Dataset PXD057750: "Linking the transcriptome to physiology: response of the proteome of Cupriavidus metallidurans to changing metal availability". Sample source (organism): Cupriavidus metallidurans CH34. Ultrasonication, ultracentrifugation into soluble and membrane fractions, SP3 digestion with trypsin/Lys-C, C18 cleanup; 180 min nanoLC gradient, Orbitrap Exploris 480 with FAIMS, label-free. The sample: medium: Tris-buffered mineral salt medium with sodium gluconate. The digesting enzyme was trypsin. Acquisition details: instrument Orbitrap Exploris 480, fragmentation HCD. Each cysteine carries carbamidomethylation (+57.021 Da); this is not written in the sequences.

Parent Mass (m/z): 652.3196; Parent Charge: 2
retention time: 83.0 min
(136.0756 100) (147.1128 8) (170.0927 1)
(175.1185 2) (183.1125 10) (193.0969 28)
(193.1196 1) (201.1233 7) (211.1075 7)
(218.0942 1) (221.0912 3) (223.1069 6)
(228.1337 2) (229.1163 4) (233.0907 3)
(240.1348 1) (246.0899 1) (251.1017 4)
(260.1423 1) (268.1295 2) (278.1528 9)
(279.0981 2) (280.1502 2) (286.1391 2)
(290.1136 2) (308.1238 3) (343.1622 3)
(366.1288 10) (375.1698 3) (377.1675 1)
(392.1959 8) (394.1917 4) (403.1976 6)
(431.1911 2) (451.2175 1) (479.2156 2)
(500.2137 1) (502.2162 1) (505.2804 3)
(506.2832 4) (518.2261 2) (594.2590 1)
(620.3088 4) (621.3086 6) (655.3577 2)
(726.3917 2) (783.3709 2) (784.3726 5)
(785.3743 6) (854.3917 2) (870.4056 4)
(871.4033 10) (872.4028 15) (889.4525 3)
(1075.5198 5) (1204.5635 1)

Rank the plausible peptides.
VEGEYAFGYLR
Confidence: secure

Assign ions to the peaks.
136.08 imm. Y, 175.12 y1+, 193.10 internal GY-CO, 201.12 a2+, 211.11 b2-H2O+, 221.09 internal GY, 229.12 b2+, 268.13 b3-H2O+, 286.14 b3+, 655.36 y5+, 726.39 y6+, 889.45 y7+, 1075.52 y9+, 1204.56 y10+

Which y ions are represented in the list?
y1, y5, y6, y7, y9 and y10.